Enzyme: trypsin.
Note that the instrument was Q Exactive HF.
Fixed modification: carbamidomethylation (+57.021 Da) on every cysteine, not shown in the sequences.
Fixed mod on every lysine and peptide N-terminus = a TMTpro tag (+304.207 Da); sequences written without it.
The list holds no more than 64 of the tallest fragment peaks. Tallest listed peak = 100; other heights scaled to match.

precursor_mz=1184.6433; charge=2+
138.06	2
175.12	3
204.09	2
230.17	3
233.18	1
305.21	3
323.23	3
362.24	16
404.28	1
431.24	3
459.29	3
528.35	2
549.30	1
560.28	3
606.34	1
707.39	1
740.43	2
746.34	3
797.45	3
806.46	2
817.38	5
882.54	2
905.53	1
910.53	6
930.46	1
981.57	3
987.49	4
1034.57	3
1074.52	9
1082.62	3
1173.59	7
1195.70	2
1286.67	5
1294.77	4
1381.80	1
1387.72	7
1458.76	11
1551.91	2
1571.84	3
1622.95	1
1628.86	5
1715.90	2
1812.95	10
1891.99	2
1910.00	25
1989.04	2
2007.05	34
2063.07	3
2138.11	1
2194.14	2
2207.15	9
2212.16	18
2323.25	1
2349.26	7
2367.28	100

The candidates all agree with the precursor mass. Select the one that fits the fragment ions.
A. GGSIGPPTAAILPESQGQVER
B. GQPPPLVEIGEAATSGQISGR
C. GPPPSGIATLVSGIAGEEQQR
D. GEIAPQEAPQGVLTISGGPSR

Candidate C: GPPPSGIATLVSGIAGEEQQR. b and y ions matched in the spectrum: 4 for A, 4 for B, 30 for C and 5 for D.

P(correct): 99%
Ions assigned:
ion	m/z
y1	175.12
intact tag	305.21
b1	362.24
y3	431.24
b2	459.29
a3	528.35
internal PPPSGI	549.30
y4	560.28
b5	740.43
y6	746.34
b6	797.45
y7	817.38
a7	882.54
b7	910.53
y8	930.46
b8	981.57
y9	987.49
y10	1074.52
b9	1082.62
y11	1173.59
b10	1195.70
y12	1286.67
b11	1294.77
b12	1381.80
y13	1387.72
y14	1458.76
b14	1551.91
y15	1571.84
b15	1622.95
y16	1628.86
y17	1715.90
y18	1812.95
y19-H2O	1891.99
y19	1910.00
y20-H2O	1989.04
y20	2007.05